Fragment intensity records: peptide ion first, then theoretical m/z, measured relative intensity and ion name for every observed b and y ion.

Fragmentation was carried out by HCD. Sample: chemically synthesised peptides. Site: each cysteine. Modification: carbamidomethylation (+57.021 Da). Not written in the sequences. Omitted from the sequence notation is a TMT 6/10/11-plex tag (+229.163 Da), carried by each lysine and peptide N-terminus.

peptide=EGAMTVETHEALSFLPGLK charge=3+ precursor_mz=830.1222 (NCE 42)
359.213/0.080 "b1"
376.276/0.880 "y1"
487.271/0.130 "b3"
489.360/0.200 "y2"
546.381/0.150 "y3"
593.292/0.220 "b9^2"
618.312/0.240 "b4"
643.434/1.000 "y4"
657.813/0.540 "b10^2"
693.332/0.340 "b11^2"
719.360/0.290 "b5"
756.518/0.110 "y5"
818.428/0.230 "b6"
947.471/0.390 "b7"
1048.518/0.370 "b8"

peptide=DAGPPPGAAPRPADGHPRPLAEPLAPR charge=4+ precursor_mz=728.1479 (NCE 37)
175.119/0.238 "y1"
272.172/0.095 "y2"
345.197/0.286 "b1"
416.234/0.095 "b2"
473.256/0.476 "b3"
553.346/0.333 "y5"
565.309/0.048 "y16^3"
570.308/0.095 "b4"
608.862/0.190 "y11^2"
649.676/0.190 "b18^3"
705.902/1.000 "y13^2"
750.394/0.762 "b14^2"
753.425/0.095 "y7"
778.905/0.095 "b15^2"
780.761/0.048 "y23^3"
786.415/0.381 "b22^3"
813.112/0.095 "y24^3"
821.435/0.048 "b7"
832.119/0.095 "y25^3"
847.434/0.524 "b16^2"
855.798/0.143 "y26^3"
856.461/0.333 "b24^3"
866.509/0.048 "y8"
880.140/0.190 "b25^3"
892.473/0.048 "b8"
963.562/0.381 "y9"

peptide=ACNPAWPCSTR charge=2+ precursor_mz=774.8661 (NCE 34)
175.119/0.280 "y1"
276.167/0.050 "y2"
301.207/0.330 "b1"
363.199/0.070 "y3"
461.238/0.230 "b2"
575.281/0.500 "b3"
620.282/0.520 "y5"
672.334/0.100 "b4"
743.371/1.000 "b5"
806.361/0.180 "y6"
929.450/0.480 "b6"
974.451/0.470 "y8"
1088.494/0.100 "y9"
1248.525/0.160 "y10"
1374.613/0.040 "b10"

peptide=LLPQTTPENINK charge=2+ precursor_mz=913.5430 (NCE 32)
343.254/0.670 "b1"
376.276/0.110 "y1"
456.338/1.000 "b2"
472.274/0.020 "y6^2"
490.319/0.170 "y2"
553.391/0.010 "b3"
603.403/0.060 "y3"
681.450/0.080 "b4"
685.878/0.120 "y10^2"
717.446/0.110 "y4"
742.420/0.060 "y11^2"
782.497/0.080 "b5"
846.488/0.020 "y5"
883.545/0.140 "b6"
943.541/0.500 "y6"
1044.589/0.110 "y7"
1109.640/0.030 "b8"
1145.636/0.120 "y8"
1223.683/0.030 "b9"
1273.695/0.030 "y9"
1336.767/0.030 "b10"
1370.748/0.690 "y10"
1450.810/0.020 "b11"
1483.832/0.090 "y11"

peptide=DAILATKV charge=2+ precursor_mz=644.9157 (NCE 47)
345.197/0.790 "b1"
416.234/1.000 "b2"
475.344/0.160 "y2"
529.318/0.710 "b3"
576.392/0.170 "y3"
642.402/0.460 "b4"
647.429/0.170 "y4"
713.440/0.220 "b5"
760.513/0.110 "y5"
814.487/0.040 "b6"
873.597/0.020 "y6"
944.634/0.040 "y7"

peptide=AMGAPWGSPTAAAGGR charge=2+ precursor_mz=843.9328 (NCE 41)
175.119/0.300 "y1"
232.140/0.050 "y2"
289.162/0.080 "y3"
301.207/0.800 "b1"
360.199/0.100 "y4"
394.206/0.040 "y9^2"
431.236/0.120 "y5"
432.248/0.450 "b2"
489.269/1.000 "b3"
502.273/0.130 "y6"
560.306/0.860 "b4"
603.321/0.040 "y7"
657.359/0.070 "b5"
700.374/0.280 "y8"
787.406/0.090 "y9"
843.438/0.150 "b6"
844.427/0.340 "y10"
900.460/0.130 "b7"
987.492/0.180 "b8"
1030.506/0.120 "y11"
1084.545/0.030 "b9"
1127.559/0.460 "y12"
1198.596/0.060 "y13"
1255.618/0.140 "y14"
1256.630/0.080 "b11"
1386.658/0.100 "y15"

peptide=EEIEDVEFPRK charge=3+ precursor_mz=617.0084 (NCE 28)
315.218/0.040 "y3^2"
359.213/0.050 "b1"
376.276/0.040 "y1"
388.753/0.420 "y4^2"
453.274/0.020 "y5^2"
488.255/0.040 "b2"
502.808/1.000 "y6^2"
560.322/0.070 "y7^2"
601.339/0.030 "b3"
624.843/0.020 "y8^2"
681.385/0.060 "y9^2"
730.382/0.040 "b4"
745.906/0.060 "y10^2"
845.409/0.400 "b5"
944.477/0.040 "b6"
1073.520/0.120 "b7"
1220.588/0.020 "b8"
1317.641/0.020 "b9"

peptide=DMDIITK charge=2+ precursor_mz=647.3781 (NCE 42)
345.197/1.000 "b1"
376.276/0.540 "y1"
476.238/0.070 "b2"
477.323/0.350 "y2"
590.407/0.210 "y3"
591.265/0.660 "b3"
703.492/0.140 "y4"
704.349/0.210 "b4"
817.433/0.090 "b5"
818.518/0.030 "y5"
918.480/0.040 "b6"
949.559/0.180 "y6"

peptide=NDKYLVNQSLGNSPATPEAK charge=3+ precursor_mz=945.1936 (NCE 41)
337.208/0.070 "y4^2"
344.213/0.070 "b1"
376.276/0.340 "y1"
408.753/0.090 "b3^2"
447.313/0.480 "y2"
459.240/0.290 "b2"
490.284/0.300 "b4^2"
546.826/0.450 "b5^2"
576.355/0.140 "y3"
596.361/0.250 "b6^2"
653.382/0.370 "b7^2"
673.408/1.000 "y4"
717.411/0.270 "b8^2"
760.927/0.170 "b9^2"
774.456/0.170 "y5"
816.498/0.120 "b3"
845.493/0.060 "y6"
845.980/0.070 "b11^2"
903.002/0.020 "b12^2"
942.546/0.200 "y7"
979.561/0.170 "b4"
1029.578/0.040 "y8"
1092.645/0.130 "b5"
1191.714/0.070 "b6"
1200.642/0.020 "y10"
1305.757/0.050 "b7"
1433.815/0.030 "b8"

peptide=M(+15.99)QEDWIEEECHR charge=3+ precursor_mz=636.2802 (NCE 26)
175.119/0.070 "y1"
236.608/0.018 "y3^2"
301.129/0.018 "y4^2"
312.178/0.053 "y2"
365.650/0.070 "y5^2"
377.206/0.018 "b1"
430.172/0.175 "y6^2"
472.209/0.105 "y3"
486.714/0.158 "y7^2"
505.264/0.053 "b2"
579.753/0.105 "y8^2"
601.251/0.193 "y4"
634.307/0.088 "b3"
637.267/0.018 "y9^2"
730.294/0.386 "y5"
749.334/0.597 "b4"
859.336/1.000 "y6"
935.413/0.649 "b5"
972.420/0.228 "y7"
1048.497/0.123 "b6"
1158.500/0.018 "y8"
1177.540/0.035 "b7"